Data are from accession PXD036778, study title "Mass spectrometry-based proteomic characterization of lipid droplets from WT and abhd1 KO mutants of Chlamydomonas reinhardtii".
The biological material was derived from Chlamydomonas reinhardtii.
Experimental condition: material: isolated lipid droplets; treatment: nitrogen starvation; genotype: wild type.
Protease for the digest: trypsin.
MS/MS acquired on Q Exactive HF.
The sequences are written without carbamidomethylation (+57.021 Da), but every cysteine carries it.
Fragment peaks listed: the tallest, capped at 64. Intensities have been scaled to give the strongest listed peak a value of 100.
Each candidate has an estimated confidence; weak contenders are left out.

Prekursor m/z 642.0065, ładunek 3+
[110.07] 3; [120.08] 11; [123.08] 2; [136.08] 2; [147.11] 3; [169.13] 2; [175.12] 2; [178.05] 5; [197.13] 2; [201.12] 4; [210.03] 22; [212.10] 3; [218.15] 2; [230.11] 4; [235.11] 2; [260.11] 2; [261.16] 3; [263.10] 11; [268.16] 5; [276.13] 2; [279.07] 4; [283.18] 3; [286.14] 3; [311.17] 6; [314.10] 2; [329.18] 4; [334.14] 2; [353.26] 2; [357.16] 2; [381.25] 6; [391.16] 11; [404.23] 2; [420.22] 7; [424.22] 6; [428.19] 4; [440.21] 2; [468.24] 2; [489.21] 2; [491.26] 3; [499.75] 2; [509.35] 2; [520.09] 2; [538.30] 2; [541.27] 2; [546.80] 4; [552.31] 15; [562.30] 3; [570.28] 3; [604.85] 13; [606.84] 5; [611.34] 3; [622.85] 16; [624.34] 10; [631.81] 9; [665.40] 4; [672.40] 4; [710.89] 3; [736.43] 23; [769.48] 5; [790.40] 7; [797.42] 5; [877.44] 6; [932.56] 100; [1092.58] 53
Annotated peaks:
147.11,y1 +K
261.16,y2 +N
424.22,y3 +Y
552.31,y4 +K
665.40,y5 +I
736.43,y6 +A
932.56,y8 +PV
1092.58,y9 +C
546.80,y9^2+
710.89,y13^2+
276.13,b3 +GAF
391.16,b4 +D
169.13,internal PV-CO
197.13,internal PV
201.12,internal TV
212.10,internal GAT-H2O
230.11,internal GAT
235.11,internal FD-CO
260.11,internal VC
263.10,internal FD
268.16,internal PVA
286.14,internal DIG
329.18,internal GATV
334.14,internal AFD
357.16,internal VCP
381.25,internal PVAI
428.19,internal CPVA
509.35,internal PVAIK
672.40,internal PVAIKY
120.08,imm(F)
136.08,imm(Y)
Candidate peptides: {"GAFDIGATVCPVAIKYNK": "99%"}
Modified residues: only the fixed ones; Molecular formula: C87H138N22O25S; Theoretical neutral mass: 1922.9924 Da; Error: +2.7 ppm; Explained intensity: 65%; Bond coverage: 11 of 17; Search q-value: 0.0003; Protein match: Glycerol-3-phosphate acyltransferase (CHLRE_06g273250v5, H9CTH0); Protein positions: 293-310; Species: Chlamydomonas reinhardtii; Neutral mass: 1922.998 Da; Residues the ladder does not order: G1-F3, G6-V9, P11-V12